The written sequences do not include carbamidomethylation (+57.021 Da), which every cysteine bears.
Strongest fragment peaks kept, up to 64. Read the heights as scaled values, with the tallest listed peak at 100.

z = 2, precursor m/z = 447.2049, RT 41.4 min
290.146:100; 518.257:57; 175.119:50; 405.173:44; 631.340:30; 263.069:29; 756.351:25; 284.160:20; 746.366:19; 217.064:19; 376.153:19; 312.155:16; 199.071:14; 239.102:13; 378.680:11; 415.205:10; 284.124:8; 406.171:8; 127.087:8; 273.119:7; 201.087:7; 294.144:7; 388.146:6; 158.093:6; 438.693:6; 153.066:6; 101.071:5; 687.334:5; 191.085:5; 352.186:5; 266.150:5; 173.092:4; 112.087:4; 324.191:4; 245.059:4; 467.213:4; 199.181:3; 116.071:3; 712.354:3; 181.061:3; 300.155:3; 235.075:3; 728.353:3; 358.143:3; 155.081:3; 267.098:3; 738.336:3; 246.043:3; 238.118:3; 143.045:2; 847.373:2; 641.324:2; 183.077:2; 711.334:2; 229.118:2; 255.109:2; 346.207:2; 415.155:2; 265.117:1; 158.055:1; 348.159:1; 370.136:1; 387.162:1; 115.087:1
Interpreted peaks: y2+ 290.146; y4+ 518.257; y1+ 175.119; y3+ 405.173; y5+ 631.340; b2+ 263.069; y6+ 746.366; b3+ 376.153; b3-CH4SO+ 312.155; b2-CH4SO+ 199.071; precursor-CH4SO++ 415.205; y2-NH3+ 273.119; y3-NH3+ 388.146; y1-NH3+ 158.093; precursor-NH3++ 438.693; immonium R-NH3 112.087; b2-H2O+ 245.059; a2+ 235.075; y6-H2O+ 728.353; b3-H2O+ 358.143; int. DL 229.118; a3+ 348.159; y3-H2O+ 387.162
Suggested sequence: M[+15.9949]DLIDDR
Chance of being right: 99%
PTMs: oxidation on M1
Chemical formula: C35H60N10O15S
Error: -0.9 ppm
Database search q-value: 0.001
From protein: Uncharacterized protein (D9Q98_010584, A0A9D4TQP5)
Species: Chlorella vulgaris
Neutral mass: 892.395 Da
Stretches of unproven order: none

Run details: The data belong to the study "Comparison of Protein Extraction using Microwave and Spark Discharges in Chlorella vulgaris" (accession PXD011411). The sample comes from Chlorella vulgaris. The sample: material: whole cells; treatment: spark discharge; extract: pellet; time: directly processed. Digested with trypsin. Fragmentation by HCD; spectra measured on Q Exactive.